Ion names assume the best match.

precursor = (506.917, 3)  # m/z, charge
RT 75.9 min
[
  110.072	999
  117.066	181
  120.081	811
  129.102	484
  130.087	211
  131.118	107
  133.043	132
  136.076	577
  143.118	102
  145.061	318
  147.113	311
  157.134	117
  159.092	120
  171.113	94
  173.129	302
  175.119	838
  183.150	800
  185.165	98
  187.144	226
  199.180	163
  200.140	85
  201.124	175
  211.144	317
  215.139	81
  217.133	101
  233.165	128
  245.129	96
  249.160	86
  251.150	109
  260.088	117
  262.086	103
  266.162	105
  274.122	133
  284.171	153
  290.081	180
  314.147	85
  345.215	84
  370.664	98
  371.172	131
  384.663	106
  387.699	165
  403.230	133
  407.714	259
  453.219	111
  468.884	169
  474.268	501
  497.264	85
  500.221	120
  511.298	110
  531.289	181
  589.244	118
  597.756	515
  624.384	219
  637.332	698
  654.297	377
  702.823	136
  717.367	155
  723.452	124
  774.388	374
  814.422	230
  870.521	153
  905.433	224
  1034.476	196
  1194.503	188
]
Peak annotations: imm H 110.072 | a2 117.066 | imm F 120.081 | y1-H2O 129.102 | y1-NH3 130.087 | b2 145.061 | y1 147.113 | b3 260.088 | y2-H2O 266.162 | y2 284.171 | y4 511.298 | y5 624.384 | y6 723.452 | y7 870.521
Peptide candidates:
- SGDSGGGMFVINLHK [99%]
Formula: C65H103N19O21S
Bond coverage: 8 of 14
Taxon: Mus musculus
Neutral mass: 1517.729 Da
Residues whose order the peaks leave open: S1-G2, S4-M8, N12-L13
Probable co-eluting peptide: LPLC[Carbamidomethyl]EMHYALDR, 3+, precursor 506.58. Ions: y1 175.119 | b2 211.144 | y3 403.230 | y4 474.268 | y5 637.332 | y6 774.388 | y7 905.433 | y8 1034.476 | y9 1194.503

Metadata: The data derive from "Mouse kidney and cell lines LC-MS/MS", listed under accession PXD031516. Biological source: Mus musculus. The digesting enzyme was trypsin. The fragmentation method was HCD.